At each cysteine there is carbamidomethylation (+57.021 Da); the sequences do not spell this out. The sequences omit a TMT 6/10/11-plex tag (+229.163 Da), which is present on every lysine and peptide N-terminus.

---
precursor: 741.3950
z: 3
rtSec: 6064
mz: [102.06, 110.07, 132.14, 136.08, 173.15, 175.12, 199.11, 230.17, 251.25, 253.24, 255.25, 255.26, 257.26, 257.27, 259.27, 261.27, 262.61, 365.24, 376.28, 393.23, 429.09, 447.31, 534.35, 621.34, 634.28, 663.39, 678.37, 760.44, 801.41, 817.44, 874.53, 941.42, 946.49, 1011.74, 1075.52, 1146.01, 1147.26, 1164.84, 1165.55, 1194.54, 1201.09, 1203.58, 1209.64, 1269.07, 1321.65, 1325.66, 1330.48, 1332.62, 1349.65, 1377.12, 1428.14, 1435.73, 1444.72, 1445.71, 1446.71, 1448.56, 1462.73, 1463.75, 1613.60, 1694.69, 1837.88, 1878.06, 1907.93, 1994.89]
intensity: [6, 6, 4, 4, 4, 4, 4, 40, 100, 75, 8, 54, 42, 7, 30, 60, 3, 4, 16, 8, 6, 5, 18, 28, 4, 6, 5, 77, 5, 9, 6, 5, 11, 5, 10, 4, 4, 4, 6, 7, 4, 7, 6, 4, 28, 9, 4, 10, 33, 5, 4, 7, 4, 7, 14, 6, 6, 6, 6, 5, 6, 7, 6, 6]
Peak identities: 102.06 = imm. E | 136.08 = imm. Y | 230.17 = whole tag | 365.24 = a1 | 376.28 = y1 | 393.23 = b1 | 447.31 = y2 | 534.35 = y3 | 621.34 = b3 | 663.39 = y4 | 678.37 = b4 | 760.44 = y5 | 801.41 = y12 2+ | 817.44 = b5-NH3 | 946.49 = b6-NH3 | 1075.52 = b7-NH3 | 1203.58 = b8-NH3 | 1332.62 = b9-NH3 | 1349.65 = b9 | 1444.72 = b10-H2O | 1445.71 = b10-NH3 | 1462.73 = b10 | 1463.75 = b10 13C
Possible sequences:
1) YLDGREEQEIPESAK | near certain
Formula: C91[13C]8H158N22[15N]2O33 | Calculated monoisotopic mass: 2221.1632 Da | Precursor mass error: -0.0 ppm | Share of listed intensity explained: 36% | Bond coverage: 9 of 14 | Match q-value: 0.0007 | Taxon: Mytilus galloprovincialis | Observed mass: 2221.163 Da | Residues the ladder does not order: L2-D3, R5-E9

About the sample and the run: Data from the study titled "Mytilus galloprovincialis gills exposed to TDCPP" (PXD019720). The biological source of the sample is Mytilus galloprovincialis. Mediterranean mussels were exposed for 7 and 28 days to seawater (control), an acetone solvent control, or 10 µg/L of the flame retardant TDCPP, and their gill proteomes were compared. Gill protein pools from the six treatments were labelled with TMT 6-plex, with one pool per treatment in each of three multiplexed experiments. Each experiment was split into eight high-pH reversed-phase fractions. Sample details: run type: fraction series; material: gills; mixed conditions: control, solvent control (acetone) and TDCPP 10 µg/L at 7 and 28 days; extract: high pH reversed-phase peptide fraction; fraction: fraction 1. Proteins were cut into peptides with trypsin. Spectra were acquired on LTQ Orbitrap Elite.